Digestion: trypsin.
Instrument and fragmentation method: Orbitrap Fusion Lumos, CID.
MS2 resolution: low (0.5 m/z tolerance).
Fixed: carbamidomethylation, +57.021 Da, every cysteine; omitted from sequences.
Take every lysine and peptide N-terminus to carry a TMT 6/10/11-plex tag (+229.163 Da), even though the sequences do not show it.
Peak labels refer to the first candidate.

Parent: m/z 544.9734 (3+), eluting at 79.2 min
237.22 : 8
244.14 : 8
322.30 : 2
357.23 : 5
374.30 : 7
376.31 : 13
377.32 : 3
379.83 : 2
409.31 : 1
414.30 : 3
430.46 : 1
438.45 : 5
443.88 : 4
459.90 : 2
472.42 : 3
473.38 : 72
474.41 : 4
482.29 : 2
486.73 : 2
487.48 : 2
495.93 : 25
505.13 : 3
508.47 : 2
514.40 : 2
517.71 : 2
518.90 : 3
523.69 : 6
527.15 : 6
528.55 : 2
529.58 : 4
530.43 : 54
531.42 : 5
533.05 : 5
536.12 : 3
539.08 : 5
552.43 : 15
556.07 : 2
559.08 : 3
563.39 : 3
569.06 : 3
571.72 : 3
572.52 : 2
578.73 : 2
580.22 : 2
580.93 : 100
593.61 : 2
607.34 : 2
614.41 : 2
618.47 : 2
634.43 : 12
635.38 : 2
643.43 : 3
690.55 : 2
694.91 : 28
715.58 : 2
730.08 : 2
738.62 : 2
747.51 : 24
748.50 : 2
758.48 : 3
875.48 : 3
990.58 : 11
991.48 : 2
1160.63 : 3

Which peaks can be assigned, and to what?
m/z 376.31: y1 +K
m/z 473.38: y2 +P
m/z 237.22: y2^2
m/z 530.43: y3 +G
m/z 643.43: y4 +L
m/z 758.48: y5 +D
m/z 443.88: y6^2 +Q
m/z 536.12: y8^2 +AI
m/z 563.39: b3 +M(ox)DA
m/z 634.43: b4 +A
m/z 747.51: b5 +I
m/z 374.30: b5^2
m/z 875.48: b6 +Q
m/z 438.45: b6^2
m/z 990.58: b7 +D
m/z 495.93: b7^2
m/z 552.43: b8^2 +L
m/z 1160.63: b9 +G
m/z 580.93: b9^2
m/z 474.41: y2 M+1
m/z 531.42: y3 M+1
m/z 635.38: b4 M+1
m/z 748.50: b5 M+1
m/z 991.48: b7 M+1

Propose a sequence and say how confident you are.
M(ox)DAAIQDLGPK
Chance of being right: 0.99

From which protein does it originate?
TBC1 domain family member 24 (TBC1D24, Q9ULP9), residues 15 to 25.

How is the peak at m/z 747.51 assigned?
The peak at m/z 747.51 is assigned to b5, which represents the first 5 residues (MDAAI), charge 1+.